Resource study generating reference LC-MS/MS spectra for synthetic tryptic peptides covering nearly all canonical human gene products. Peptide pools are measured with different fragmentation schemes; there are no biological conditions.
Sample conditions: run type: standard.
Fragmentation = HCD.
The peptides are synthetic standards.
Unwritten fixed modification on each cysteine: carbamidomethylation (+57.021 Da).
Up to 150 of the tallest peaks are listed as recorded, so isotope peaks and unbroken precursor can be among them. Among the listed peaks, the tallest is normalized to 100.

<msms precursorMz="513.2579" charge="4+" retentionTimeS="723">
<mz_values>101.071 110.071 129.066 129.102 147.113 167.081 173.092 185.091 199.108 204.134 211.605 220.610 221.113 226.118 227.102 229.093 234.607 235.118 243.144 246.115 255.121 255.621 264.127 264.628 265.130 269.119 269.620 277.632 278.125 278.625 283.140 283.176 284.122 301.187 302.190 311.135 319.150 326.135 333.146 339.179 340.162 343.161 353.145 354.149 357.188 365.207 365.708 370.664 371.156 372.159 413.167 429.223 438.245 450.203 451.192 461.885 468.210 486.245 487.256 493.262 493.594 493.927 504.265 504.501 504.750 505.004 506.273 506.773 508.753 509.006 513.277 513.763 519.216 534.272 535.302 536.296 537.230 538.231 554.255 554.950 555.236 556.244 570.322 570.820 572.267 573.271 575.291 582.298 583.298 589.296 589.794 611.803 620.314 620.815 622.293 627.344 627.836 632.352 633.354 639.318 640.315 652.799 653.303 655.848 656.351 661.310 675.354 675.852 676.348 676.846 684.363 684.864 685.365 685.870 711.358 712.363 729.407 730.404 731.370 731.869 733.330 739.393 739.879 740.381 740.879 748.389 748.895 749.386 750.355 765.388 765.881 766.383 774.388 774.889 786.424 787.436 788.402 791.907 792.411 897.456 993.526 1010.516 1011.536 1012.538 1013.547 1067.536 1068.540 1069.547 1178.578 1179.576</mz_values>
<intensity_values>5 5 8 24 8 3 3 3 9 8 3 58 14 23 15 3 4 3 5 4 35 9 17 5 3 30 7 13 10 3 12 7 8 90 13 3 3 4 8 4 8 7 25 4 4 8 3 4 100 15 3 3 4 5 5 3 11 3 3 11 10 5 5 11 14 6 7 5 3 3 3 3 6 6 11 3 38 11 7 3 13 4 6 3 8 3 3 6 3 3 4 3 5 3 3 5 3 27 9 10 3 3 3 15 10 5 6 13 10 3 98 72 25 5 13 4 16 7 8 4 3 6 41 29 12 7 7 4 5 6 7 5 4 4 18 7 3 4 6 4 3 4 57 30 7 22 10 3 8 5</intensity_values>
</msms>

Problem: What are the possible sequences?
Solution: PEGSPSQGGNKPQGPPPHPGK (99%)

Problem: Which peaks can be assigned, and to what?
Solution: [(101.071, "immonium Q"), (110.071, "immonium H"), (129.102, "y1-H2O"), (147.113, "y1"), (167.081, "int SP-H2O"), (185.091, "int SP"), (199.108, "a2"), (204.134, "y2"), (226.118, "int PQ"), (227.102, "b2"), (229.093, "int GGN"), (235.118, "int PH"), (243.144, "int NK"), (283.140, "int PQG"), (283.176, "y3-H2O"), (284.122, "b3"), (301.187, "y3"), (302.190, "y3 iso1"), (343.161, "a4"), (353.145, "b4-H2O"), (354.149, "b4-H2O iso1"), (357.188, "int GGNK"), (365.207, "y7++"), (365.708, "y7++ iso1"), (371.156, "b4"), (372.159, "b4 iso1"), (429.223, "int PPPH"), (438.245, "y4"), (450.203, "b5-H2O"), (468.210, "b5"), (486.245, "int PPHPG"), (506.273, "y10++"), (506.773, "y10++ iso1"), (508.753, "precursor-H2O++++"), (509.006, "precursor-NH3++++"), (535.302, "y5"), (537.230, "b6-H2O"), (538.231, "b6-H2O iso1"), (555.236, "b6"), (556.244, "b6 iso1"), (570.322, "y11++"), (570.820, "y11++ iso1"), (583.298, "int PPPHPG"), (627.344, "y12++"), (632.352, "y6"), (633.354, "y6 iso1"), (652.799, "b14-NH3++"), (653.303, "b14-NH3++ iso1"), (655.848, "y13++"), (656.351, "y13++ iso1"), (661.310, "b14++"), (675.852, "y14-NH3++"), (676.348, "y14-NH3++ iso1"), (676.846, "y14-NH3++ iso2"), (684.363, "y14++"), (684.864, "y14++ iso1"), (685.365, "y14++ iso2"), (685.870, "y14++ iso3"), (729.407, "y7"), (730.404, "y7 iso1"), (739.879, "y15-NH3++"), (740.381, "y15-NH3++ iso1"), (740.879, "y15-NH3++ iso2"), (748.389, "y15++"), (748.895, "y15++ iso1"), (786.424, "y8"), (791.907, "y16++"), (792.411, "y16++ iso1"), (897.456, "y9-NH3"), (1011.536, "y10"), (1012.538, "y10 iso1"), (1013.547, "y10 iso2")]